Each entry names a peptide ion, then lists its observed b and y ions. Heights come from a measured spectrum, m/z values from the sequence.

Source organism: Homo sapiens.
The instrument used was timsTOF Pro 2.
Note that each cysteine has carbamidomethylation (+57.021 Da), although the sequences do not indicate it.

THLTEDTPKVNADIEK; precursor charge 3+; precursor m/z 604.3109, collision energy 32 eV
1) Mz=239.1139; y=29; annotation=b2
2) Mz=352.1979; y=36; annotation=b3
3) Mz=453.2456; y=52; annotation=b4
4) Mz=504.2664; y=14; annotation=y4
5) Mz=507.2849; y=48; annotation=y9++
6) Mz=557.8088; y=64; annotation=y10++
7) Mz=575.3035; y=86; annotation=y5
8) Mz=582.2882; y=59; annotation=b5
9) Mz=615.3223; y=77; annotation=y11++
10) Mz=679.8436; y=60; annotation=y12++
11) Mz=689.3464; y=59; annotation=y6
12) Mz=697.3151; y=29; annotation=b6
13) Mz=730.3674; y=30; annotation=y13++
14) Mz=786.9094; y=54; annotation=y14++
15) Mz=788.4149; y=100; annotation=y7
16) Mz=798.3629; y=12; annotation=b7
17) Mz=1013.5626; y=52; annotation=y9
18) Mz=1023.5106; y=14; annotation=b9
19) Mz=1229.6372; y=61; annotation=y11
20) Mz=1535.7700; y=35; annotation=b14

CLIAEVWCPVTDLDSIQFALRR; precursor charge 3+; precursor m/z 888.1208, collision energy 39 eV
1) Mz=274.1220; y=100; annotation=b2
2) Mz=387.2061; y=11; annotation=b3
3) Mz=444.3041; y=17; annotation=y3
4) Mz=458.2432; y=5; annotation=b4
5) Mz=587.2858; y=16; annotation=b5
6) Mz=609.8513; y=5; annotation=y10++
7) Mz=686.3542; y=35; annotation=b6
8) Mz=815.9492; y=29; annotation=y14++
9) Mz=872.4335; y=20; annotation=b7
10) Mz=895.9645; y=21; annotation=y15++
11) Mz=989.0042; y=19; annotation=y16++
12) Mz=990.5844; y=12; annotation=y8
13) Mz=1038.5385; y=25; annotation=y17++
14) Mz=1103.0597; y=10; annotation=y18++
15) Mz=1138.5782; y=5; annotation=y19++
16) Mz=1195.1202; y=28; annotation=y20++

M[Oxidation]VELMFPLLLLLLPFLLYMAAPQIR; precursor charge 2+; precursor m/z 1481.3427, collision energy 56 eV
1) Mz=247.1111; y=43; annotation=b2
2) Mz=489.2378; y=32; annotation=b4
3) Mz=513.3143; y=100; annotation=y4
4) Mz=584.3515; y=71; annotation=y5
5) Mz=620.2783; y=43; annotation=b5
6) Mz=655.3886; y=15; annotation=y6
7) Mz=767.3466; y=37; annotation=b6
8) Mz=786.4291; y=38; annotation=y7
9) Mz=949.4924; y=34; annotation=y8
10) Mz=1062.5764; y=20; annotation=y9
11) Mz=1090.5675; y=62; annotation=b9
12) Mz=1175.6605; y=37; annotation=y10
13) Mz=1203.6516; y=40; annotation=b10
14) Mz=1316.7357; y=46; annotation=b11
15) Mz=1419.7817; y=42; annotation=y12
16) Mz=1429.8197; y=34; annotation=b12
17) Mz=1532.8657; y=18; annotation=y13
18) Mz=1542.9038; y=32; annotation=b13

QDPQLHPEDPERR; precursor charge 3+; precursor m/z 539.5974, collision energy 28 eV
1) Mz=279.1613; y=70; annotation=y4++
2) Mz=331.2201; y=11; annotation=y2
3) Mz=336.6748; y=55; annotation=y5++
4) Mz=341.1456; y=27; annotation=b3
5) Mz=449.7225; y=100; annotation=y7++
6) Mz=518.2520; y=62; annotation=y8++
7) Mz=557.3154; y=31; annotation=y4
8) Mz=574.7940; y=66; annotation=y9++
9) Mz=638.8233; y=29; annotation=y10++
10) Mz=672.3423; y=26; annotation=y5
11) Mz=687.3497; y=11; annotation=y11++
12) Mz=744.8632; y=98; annotation=y12++

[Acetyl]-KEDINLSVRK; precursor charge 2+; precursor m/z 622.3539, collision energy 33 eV
1) Mz=300.1554; y=100; annotation=b2
2) Mz=489.3144; y=74; annotation=y4
3) Mz=602.3984; y=47; annotation=y5
4) Mz=642.3093; y=54; annotation=b5
5) Mz=716.4413; y=42; annotation=y6
6) Mz=944.5524; y=45; annotation=y8
7) Mz=1097.5950; y=41; annotation=b9

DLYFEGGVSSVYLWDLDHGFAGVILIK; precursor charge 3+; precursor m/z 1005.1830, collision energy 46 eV
1) Mz=392.1816; y=58; annotation=b3
2) Mz=486.3650; y=32; annotation=y4
3) Mz=527.8240; y=44; annotation=y10++
4) Mz=539.2500; y=100; annotation=b4
5) Mz=642.4549; y=32; annotation=y6
6) Mz=725.3141; y=13; annotation=b6
7) Mz=917.5818; y=27; annotation=y9
8) Mz=980.0406; y=67; annotation=y17++
9) Mz=1054.6407; y=46; annotation=y10
10) Mz=1055.4680; y=31; annotation=b10
11) Mz=1067.0726; y=41; annotation=y19++
12) Mz=1173.6283; y=51; annotation=y22++
13) Mz=1238.1495; y=51; annotation=y23++
14) Mz=1377.6761; y=13; annotation=b25++
15) Mz=1583.8580; y=13; annotation=y14

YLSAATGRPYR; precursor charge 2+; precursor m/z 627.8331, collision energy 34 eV
1) Mz=277.1547; y=100; annotation=b2
2) Mz=364.1867; y=18; annotation=b3
3) Mz=435.2350; y=53; annotation=y3
4) Mz=749.4053; y=38; annotation=y6
5) Mz=820.4424; y=18; annotation=y7
6) Mz=978.5115; y=77; annotation=y9
7) Mz=1080.5472; y=65; annotation=b10

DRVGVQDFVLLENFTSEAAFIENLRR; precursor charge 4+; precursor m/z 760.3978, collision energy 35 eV
1) Mz=428.2252; y=25; annotation=b4
2) Mz=508.7616; y=26; annotation=b9++
3) Mz=527.2936; y=39; annotation=b5
4) Mz=545.3118; y=23; annotation=y9++
5) Mz=558.3470; y=22; annotation=y4
6) Mz=565.3036; y=100; annotation=b10++
7) Mz=609.8331; y=46; annotation=y10++
8) Mz=621.8457; y=11; annotation=b11++
9) Mz=653.3491; y=50; annotation=y11++
10) Mz=655.3522; y=10; annotation=b6
11) Mz=703.8730; y=37; annotation=y12++
12) Mz=770.3792; y=27; annotation=b7
13) Mz=777.4072; y=22; annotation=y13++
14) Mz=834.4286; y=25; annotation=y14++
15) Mz=867.4465; y=46; annotation=b15++
16) Mz=898.9500; y=38; annotation=y15++
17) Mz=917.4476; y=92; annotation=b8
18) Mz=1012.0340; y=77; annotation=y17++
19) Mz=1016.5160; y=21; annotation=b9
20) Mz=1129.6000; y=32; annotation=b10
21) Mz=1242.6841; y=36; annotation=b11

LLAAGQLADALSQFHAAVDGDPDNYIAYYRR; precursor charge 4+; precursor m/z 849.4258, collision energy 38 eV
1) Mz=298.2125; y=37; annotation=b3
2) Mz=331.2201; y=69; annotation=y2
3) Mz=554.3297; y=91; annotation=b6
4) Mz=559.7907; y=35; annotation=y8++
5) Mz=665.8306; y=100; annotation=y10++
6) Mz=667.4138; y=15; annotation=b7
7) Mz=738.4509; y=38; annotation=b8
8) Mz=998.4690; y=66; annotation=y17++
9) Mz=1179.5486; y=40; annotation=y20++
10) Mz=1271.6091; y=15; annotation=y22++
11) Mz=1532.7380; y=54; annotation=b29++

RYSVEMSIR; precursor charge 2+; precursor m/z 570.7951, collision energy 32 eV
1) Mz=375.2350; y=100; annotation=y3
2) Mz=506.2722; y=45; annotation=b4
3) Mz=506.2755; y=64; annotation=y4
4) Mz=734.3865; y=94; annotation=y6
5) Mz=853.3873; y=23; annotation=b7
6) Mz=966.4713; y=57; annotation=b8

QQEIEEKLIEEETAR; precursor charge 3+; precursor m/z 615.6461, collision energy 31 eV
1) Mz=347.2037; y=72; annotation=y3
2) Mz=386.1670; y=56; annotation=b3
3) Mz=476.2463; y=36; annotation=y4
4) Mz=544.8010; y=33; annotation=y9++
5) Mz=605.2889; y=88; annotation=y5
6) Mz=609.3223; y=75; annotation=y10++
7) Mz=673.8436; y=42; annotation=y11++
8) Mz=730.3856; y=100; annotation=y12++
9) Mz=734.3315; y=83; annotation=y6
10) Mz=757.3363; y=35; annotation=b6
11) Mz=847.4156; y=97; annotation=y7
12) Mz=960.4996; y=90; annotation=y8
13) Mz=1088.5946; y=33; annotation=y9
14) Mz=1217.6372; y=31; annotation=y10